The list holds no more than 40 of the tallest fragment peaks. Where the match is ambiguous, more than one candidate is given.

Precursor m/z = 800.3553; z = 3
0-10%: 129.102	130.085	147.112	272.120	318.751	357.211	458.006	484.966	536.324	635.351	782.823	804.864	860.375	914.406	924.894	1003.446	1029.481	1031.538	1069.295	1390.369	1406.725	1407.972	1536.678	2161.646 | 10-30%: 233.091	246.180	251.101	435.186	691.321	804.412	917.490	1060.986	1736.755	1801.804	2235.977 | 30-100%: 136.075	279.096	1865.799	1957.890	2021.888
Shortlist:
  YDVGVEEAGEYTM(ox)ILNSDEVK and a sodium ion in place of a proton (+21.982 Da), position not fixed by the fragments (0.90)
Fragment assignments: 129.10 y(1)-H2O, 130.09 y(1)-NH3, 136.08 imm Y, 147.11 y(1), 246.18 y(2), 251.10 a(2), 279.10 b(2), 357.21 y(3)-H2O, 435.19 b(4), 691.32 y(6), 804.41 y(7), 860.38 y(15)-NH3^2, 917.49 y(8), 924.89 y(16)-NH3^2, 1060.99 y(19)^2, 1536.68 y(13), 1736.76 y(15), 1801.80 y(16)-CH4SO, 1865.80 y(16), 1957.89 y(18)-CH4SO, 2021.89 y(18), 2235.98 y(20)

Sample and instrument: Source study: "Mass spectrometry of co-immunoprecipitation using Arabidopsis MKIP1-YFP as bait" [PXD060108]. The specimen is from Arabidopsis thaliana. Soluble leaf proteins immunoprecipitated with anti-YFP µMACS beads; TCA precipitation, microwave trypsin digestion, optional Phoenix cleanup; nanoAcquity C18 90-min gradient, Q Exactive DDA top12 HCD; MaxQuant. The sample: strain: Col-0; extract: anti-YFP co-immunoprecipitate. Proteolytic enzyme: trypsin. Which instrument? Q Exactive. Note that fragments of known charge are reported as if singly charged.